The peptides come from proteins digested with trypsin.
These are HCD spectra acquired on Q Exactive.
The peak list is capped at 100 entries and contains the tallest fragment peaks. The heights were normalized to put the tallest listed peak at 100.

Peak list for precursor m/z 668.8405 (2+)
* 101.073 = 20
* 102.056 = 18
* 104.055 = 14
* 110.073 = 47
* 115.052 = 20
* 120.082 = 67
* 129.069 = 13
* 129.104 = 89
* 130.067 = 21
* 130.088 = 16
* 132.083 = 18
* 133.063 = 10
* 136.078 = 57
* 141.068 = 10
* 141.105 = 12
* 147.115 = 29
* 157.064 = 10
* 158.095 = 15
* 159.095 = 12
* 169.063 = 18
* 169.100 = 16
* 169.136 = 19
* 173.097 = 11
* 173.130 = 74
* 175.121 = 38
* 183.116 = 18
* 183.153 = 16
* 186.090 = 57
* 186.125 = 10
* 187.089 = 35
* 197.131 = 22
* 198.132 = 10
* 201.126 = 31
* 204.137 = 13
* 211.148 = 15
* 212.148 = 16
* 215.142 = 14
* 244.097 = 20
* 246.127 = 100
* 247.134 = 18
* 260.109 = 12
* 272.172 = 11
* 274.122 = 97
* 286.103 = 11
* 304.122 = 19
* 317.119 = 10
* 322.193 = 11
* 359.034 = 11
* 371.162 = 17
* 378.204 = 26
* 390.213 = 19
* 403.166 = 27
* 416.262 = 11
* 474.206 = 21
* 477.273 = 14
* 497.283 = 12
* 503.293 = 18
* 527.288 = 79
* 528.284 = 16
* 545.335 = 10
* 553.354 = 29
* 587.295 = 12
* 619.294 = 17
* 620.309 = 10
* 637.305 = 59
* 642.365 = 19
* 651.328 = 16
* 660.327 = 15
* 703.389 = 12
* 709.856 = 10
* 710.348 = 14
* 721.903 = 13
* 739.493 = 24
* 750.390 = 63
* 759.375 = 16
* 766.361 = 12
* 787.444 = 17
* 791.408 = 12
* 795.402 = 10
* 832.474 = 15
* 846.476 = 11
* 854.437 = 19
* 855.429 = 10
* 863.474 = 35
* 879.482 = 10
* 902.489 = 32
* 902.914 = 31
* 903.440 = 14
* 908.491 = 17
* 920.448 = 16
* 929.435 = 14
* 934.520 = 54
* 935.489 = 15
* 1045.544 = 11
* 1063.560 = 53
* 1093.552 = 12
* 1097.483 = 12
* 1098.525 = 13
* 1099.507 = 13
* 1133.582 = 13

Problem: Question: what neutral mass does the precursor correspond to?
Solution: 1335.666 Da, where the mass equals 2 times (m/z − 1.00728).

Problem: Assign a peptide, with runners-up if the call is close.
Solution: SWEALIC(cam)VGSSK (near certain, 99%)

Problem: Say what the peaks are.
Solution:
- 102.06: immonium E
- 129.10: y1-H2O
- 130.09: y1-NH3
- 147.12: y1
- 159.10: immonium W
- 246.13: a2
- 274.12: b2
- 378.20: y4
- 403.17: b3
- 474.21: b4
- 477.27: y5
- 587.30: b5
- 619.29: y6-H2O
- 637.31: y6
- 660.33: precursor-NH3++
- 750.39: y7
- 863.47: y8
- 934.52: y9
- 1045.54: y10-H2O
- 1063.56: y10

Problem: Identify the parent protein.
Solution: A-kinase anchor protein 12 (AKAP12, Q02952), residues 678 to 689.